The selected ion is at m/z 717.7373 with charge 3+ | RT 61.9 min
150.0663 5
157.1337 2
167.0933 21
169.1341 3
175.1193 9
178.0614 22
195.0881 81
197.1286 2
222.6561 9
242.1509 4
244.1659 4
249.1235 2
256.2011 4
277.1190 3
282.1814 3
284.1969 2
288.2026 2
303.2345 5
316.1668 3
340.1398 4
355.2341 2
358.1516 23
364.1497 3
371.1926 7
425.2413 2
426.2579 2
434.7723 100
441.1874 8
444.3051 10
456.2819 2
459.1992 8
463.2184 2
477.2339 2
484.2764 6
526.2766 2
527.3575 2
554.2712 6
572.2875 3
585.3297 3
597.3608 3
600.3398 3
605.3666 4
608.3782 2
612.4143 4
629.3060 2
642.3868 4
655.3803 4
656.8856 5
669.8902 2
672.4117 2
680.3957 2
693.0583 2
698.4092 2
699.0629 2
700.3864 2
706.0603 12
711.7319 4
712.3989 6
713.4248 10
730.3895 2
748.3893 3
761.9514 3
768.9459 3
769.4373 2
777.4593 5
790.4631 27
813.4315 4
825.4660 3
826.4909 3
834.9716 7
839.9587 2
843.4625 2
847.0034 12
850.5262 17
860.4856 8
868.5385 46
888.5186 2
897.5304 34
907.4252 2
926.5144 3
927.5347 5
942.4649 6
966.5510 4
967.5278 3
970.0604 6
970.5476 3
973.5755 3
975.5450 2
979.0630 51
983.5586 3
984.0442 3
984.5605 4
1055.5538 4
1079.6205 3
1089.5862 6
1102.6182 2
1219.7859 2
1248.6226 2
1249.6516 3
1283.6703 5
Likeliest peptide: GHYTIGK(prop)EIIDPVLDRIR
Estimated confidence: 90%
Other possibilities: nothing close
Mods: propionylation on K7
Molecular formula: C97H159N27O28
Source protein: Tubulin alpha-4A chain (TUBA4A, P68366)
Position in protein: 106-123
Organism: Homo sapiens
Labelled peaks:
- 167.0933: a2+
- 169.1341: int(PV-CO)
- 175.1193: y1+
- 195.0881: b2+
- 197.1286: int(PV)
- 222.6561: y3++
- 242.1509: int(GK(prop))
- 288.2026: y2+
- 340.1398: b3-H2O+
- 355.2341: int(IGK(prop))
- 358.1516: b3+
- 371.1926: int(GK(prop)E)
- 425.2413: int(IDPV)
- 426.2579: y7-NH3++
- 434.7723: y7++
- 441.1874: b4-H2O+
- 444.3051: y3+
- 456.2819: int(TIGK(prop))
- 459.1992: b4+
- 484.2764: int(IGK(prop)E)
- 554.2712: b5-H2O+
- 572.2875: b5+
- 605.3666: y10++
- 629.3060: b6+
- 669.8902: y11++
- 672.4117: y5+
- 711.7319: p-H2O+++
- 761.9514: y12++
- 790.4631: y13++
- 813.4315: b7+
- 847.0034: y14++
- 850.5262: y7-H2O+
- 868.5385: y7+
- 888.5186: y15-H2O++
- 897.5304: y15++
- 942.4649: b8+
- 970.0604: y16-H2O++
- 970.5476: y16-NH3++
- 979.0630: y16++
- 983.5586: y8+
- 1055.5538: b9+
- 1079.6205: y9-NH3+
- 1283.6703: b11+

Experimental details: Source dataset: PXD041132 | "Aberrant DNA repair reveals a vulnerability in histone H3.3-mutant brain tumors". This one is from Homo sapiens. Sample details: strain: U2OS; material: cells (histone gel bands from total extract). Peptides were produced with trypsin as the protease. Mass spectrometer: Q Exactive HF. Fragmentation method: HCD.